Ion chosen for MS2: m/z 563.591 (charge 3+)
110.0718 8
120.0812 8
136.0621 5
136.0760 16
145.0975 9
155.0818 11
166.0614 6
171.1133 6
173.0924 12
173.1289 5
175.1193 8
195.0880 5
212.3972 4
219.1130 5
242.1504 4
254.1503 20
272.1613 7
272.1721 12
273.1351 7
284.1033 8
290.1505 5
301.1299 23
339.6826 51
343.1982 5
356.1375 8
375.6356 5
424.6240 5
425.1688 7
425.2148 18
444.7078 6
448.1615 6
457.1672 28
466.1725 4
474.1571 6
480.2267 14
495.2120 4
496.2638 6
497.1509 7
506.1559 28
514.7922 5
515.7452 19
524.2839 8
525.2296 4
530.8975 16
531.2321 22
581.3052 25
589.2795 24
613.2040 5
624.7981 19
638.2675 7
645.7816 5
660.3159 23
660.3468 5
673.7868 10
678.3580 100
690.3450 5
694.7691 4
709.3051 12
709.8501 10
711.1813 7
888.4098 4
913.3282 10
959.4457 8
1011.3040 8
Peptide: ATVAAFAAS(ph)EGHSHPR [confident, 99%]
Modified residues: phosphorylation on S9 | Molecular formula: C69H106N23O25P | Monoisotopic mass: 1687.7468 Da | Matched intensity: 36% | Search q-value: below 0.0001 | Measured neutral mass: 1687.751 Da
Interpreted peaks:
- 110.0718: immonium H
- 120.0812: immonium F
- 145.0975: a2
- 155.0818: b2-H2O
- 173.0924: b2
- 175.1193: y1
- 242.1504: int(VAA)
- 254.1503: b3-H2O
- 272.1613: b3
- 272.1721: y2
- 290.1505: int(AAF)
- 343.1982: b4
- 444.7078: y8-H3PO4++
- 480.2267: y9-H3PO4++
- 496.2638: y4
- 515.7452: y10-H3PO4++
- 589.2795: y11-H3PO4++
- 624.7981: y12-H3PO4++
- 638.2675: y11++
- 660.3159: b14-H3PO4++
- 673.7868: y12++
- 690.3450: y6
- 709.3051: b14++
- 709.8501: y14-H3PO4++
- 888.4098: y8-H3PO4
- 959.4457: y9-H3PO4

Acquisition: Sampled organism(s): Homo sapiens. The sample: material: brain tissue, entorhinal cortex; clinical group: Alzheimer's disease (Braak stage III-IV); extract: Fe(III)-IMAC phosphopeptide enrichment. The peptides come from proteins digested with trypsin. Precursors were fragmented using HCD; instrument: Q Exactive HF.